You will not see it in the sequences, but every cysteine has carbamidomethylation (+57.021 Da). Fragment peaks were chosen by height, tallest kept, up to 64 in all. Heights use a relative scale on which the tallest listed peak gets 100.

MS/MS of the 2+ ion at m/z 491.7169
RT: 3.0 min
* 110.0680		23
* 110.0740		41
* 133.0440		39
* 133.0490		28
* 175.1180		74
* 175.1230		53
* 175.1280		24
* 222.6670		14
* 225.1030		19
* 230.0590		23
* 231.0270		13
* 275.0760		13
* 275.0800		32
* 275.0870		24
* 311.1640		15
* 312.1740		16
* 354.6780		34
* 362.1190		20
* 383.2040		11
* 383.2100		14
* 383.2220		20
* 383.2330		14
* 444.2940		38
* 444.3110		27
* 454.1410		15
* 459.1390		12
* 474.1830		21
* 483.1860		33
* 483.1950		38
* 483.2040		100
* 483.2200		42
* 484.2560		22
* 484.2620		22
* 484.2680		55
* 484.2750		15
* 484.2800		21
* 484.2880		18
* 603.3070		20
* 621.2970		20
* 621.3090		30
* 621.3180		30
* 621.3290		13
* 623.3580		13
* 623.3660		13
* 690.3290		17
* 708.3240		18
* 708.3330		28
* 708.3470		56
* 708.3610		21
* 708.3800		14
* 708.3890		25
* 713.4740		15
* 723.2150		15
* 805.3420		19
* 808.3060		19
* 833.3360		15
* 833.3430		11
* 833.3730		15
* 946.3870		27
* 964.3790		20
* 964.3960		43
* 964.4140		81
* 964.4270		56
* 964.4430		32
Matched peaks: 175.1180: y(1) +R, 312.1740: y(2) +H, 383.2100: y(3) +A, 484.2620: y(4) +T, 621.3180: y(5) +H, 311.1640: y(5)++, 708.3470: y(6) +S, 354.6780: y(6)++, 275.0800: b(2) +CN, 362.1190: b(3) +S, 808.3060: b(7), 603.3070: y(5)-H2O, 690.3290: y(6)-H2O, 133.0440: a(1), 483.2040: prec-NH3++, 110.0740: H immonium
Top hit: CNSHTAHR
Conf.: firm, 99%
PTMs: only the fixed ones; Precursor error: -0.7 ppm; Bonds covered: 6 of 7; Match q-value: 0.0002; Order not shown by the fragments: C1-N2

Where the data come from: The specimen is from Streptomyces globisporus. The sample: material: mycelium; setting: rhizosphere isolate of wild medicinal plants; medium: ISP-4 broth; time: 3 days growth; extract: intracellular proteins, tryptic digest. The protease here was trypsin. Data acquired on TripleTOF 5600.